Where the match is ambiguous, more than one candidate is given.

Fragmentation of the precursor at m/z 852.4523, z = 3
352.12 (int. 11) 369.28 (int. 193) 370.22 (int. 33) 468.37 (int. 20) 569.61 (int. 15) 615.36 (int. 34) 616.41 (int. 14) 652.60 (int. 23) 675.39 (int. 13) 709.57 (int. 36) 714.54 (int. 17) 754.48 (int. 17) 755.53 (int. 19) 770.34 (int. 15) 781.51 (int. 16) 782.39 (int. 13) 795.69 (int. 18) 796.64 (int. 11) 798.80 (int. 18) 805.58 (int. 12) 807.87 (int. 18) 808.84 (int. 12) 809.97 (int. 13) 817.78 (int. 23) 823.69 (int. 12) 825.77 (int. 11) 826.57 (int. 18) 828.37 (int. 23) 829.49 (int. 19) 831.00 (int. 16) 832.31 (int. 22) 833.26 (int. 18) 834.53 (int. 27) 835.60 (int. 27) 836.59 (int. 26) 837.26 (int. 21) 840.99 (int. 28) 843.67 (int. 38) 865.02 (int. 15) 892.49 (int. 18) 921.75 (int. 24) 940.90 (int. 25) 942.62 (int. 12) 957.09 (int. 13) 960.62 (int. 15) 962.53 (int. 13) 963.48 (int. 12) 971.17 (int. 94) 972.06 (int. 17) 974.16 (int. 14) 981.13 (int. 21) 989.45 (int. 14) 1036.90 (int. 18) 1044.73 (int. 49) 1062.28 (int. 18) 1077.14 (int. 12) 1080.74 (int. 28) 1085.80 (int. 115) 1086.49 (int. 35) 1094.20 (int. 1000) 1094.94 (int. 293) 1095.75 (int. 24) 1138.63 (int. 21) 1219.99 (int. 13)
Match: DLHVPIPAVAE[+14.0157]M[+15.9949]NPNVNVFVPPR
Posterior probability: 0.85
Formula: C116H183N31O32S
Monoisotopic mass: 2554.3366 Da
Protein match: Immunoglobulin heavy constant mu (Ighm, P01872)
Species: Mus musculus
Precursor neutral mass: 2554.335 Da
Assignments: 369.28 is y3; 370.22 is y3 isotope; 468.37 is y4; 615.36 is y5; 616.41 is y5 isotope; 652.60 is b12++; 709.57 is b13++; 828.37 is y7; 843.67 is b8; 921.75 is b17++; 940.90 is y17++; 971.17 is b18++; 1044.73 is b19++; 1094.20 is b20++

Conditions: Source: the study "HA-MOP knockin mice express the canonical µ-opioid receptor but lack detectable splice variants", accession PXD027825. This one is from Mus musculus. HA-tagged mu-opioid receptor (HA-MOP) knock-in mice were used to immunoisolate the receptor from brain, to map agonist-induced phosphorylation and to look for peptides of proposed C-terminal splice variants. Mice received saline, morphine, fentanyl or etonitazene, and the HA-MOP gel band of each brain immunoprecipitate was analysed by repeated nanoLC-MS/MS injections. Conditions of this sample: material: brain HA immunoprecipitate, HA-MOP gel band; genotype: HA-MOP knock-in (HA-tagged Oprm1); treatment: etonitazene; dose: 30 µg/kg i.p; time: 30 min; extract: anti-HA immunoprecipitation, in-gel tryptic digest. Digestion was done with trypsin. MS instrument: LTQ Orbitrap Velos | fragmentation: CID. The fragment scans are low resolution (about ±0.5 m/z).